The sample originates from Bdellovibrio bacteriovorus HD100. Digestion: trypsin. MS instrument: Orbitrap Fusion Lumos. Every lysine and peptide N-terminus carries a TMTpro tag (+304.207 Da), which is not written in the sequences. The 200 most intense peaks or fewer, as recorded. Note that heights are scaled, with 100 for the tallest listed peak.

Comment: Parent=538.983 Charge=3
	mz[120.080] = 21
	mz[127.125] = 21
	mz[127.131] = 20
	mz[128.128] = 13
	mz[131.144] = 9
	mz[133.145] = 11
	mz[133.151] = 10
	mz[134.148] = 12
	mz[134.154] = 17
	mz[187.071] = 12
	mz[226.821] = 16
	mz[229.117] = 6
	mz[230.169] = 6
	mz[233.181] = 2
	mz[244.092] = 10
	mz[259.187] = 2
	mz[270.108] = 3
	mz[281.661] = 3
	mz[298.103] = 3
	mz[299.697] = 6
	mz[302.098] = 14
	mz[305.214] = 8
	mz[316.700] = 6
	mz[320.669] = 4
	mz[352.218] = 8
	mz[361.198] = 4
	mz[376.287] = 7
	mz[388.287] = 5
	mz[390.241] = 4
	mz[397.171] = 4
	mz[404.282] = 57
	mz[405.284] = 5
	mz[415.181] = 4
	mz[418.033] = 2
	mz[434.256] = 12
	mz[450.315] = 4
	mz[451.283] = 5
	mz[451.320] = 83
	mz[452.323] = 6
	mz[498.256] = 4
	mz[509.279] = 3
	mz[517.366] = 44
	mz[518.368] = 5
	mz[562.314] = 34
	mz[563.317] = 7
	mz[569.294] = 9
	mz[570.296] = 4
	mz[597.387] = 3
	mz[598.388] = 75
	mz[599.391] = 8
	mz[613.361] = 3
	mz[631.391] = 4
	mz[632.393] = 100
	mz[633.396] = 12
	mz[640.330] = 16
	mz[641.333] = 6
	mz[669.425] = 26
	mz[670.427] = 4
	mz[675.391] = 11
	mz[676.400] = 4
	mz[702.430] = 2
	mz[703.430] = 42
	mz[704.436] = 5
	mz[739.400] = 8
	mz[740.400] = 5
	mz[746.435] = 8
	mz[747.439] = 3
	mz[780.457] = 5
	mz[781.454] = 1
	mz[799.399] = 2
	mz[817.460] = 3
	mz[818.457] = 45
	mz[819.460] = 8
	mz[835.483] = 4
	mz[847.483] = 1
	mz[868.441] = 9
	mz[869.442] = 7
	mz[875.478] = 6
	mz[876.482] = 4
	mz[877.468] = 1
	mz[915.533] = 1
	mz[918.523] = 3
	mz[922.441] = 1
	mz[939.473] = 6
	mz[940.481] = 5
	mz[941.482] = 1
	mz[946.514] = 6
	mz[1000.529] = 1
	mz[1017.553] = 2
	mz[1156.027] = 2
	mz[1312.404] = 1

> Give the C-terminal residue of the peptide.
That is lysine (K).

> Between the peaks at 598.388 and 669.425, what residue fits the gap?
For a gap of 71.037, the match is alanine (A), with residue mass 71.037.

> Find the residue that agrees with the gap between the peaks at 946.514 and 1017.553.
Measured gap 71.039 versus residue mass 71.037: a match to alanine (A).

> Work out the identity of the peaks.
120.080 -> immonium F; 127.125 -> tag reporter; 127.131 -> tag reporter; 128.128 -> tag reporter; 131.144 -> tag reporter; 133.145 -> tag reporter; 133.151 -> tag reporter; 134.148 -> tag reporter; 134.154 -> tag reporter; 187.071 -> DA internal; 229.117 -> ID internal; 244.092 -> DQ internal; 299.697 -> y2++; 302.098 -> DAD internal; 305.214 -> intact tag; 376.287 -> a1; 404.282 -> b1; 405.284 -> b1 isotope; 415.181 -> IDAD internal; 451.320 -> y1; 452.323 -> y1 isotope; 517.366 -> b2; 518.368 -> b2 isotope; 598.388 -> y2; 599.391 -> y2 isotope; 632.393 -> b3; 633.396 -> b3 isotope; 669.425 -> y3; 670.427 -> y3 isotope; 703.430 -> b4; 704.436 -> b4 isotope; 780.457 -> y4-NH3; 781.454 -> y4-NH3 isotope; 818.457 -> b5; 819.460 -> b5 isotope; 918.523 -> a6; 946.514 -> b6; 1000.529 -> b7-NH3; 1017.553 -> b7

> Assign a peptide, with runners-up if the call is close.
VIDADQAFK 0.99
Another precursor seems to contribute: EQLAEVAAHWR (3+, m/z 538.63): 361.198 -> y2; 498.256 -> y3; 562.314 -> b2; 569.294 -> y4; 640.330 -> y5; 739.400 -> y6; 746.435 -> b4; 868.441 -> y7; 875.478 -> b5; 939.473 -> y8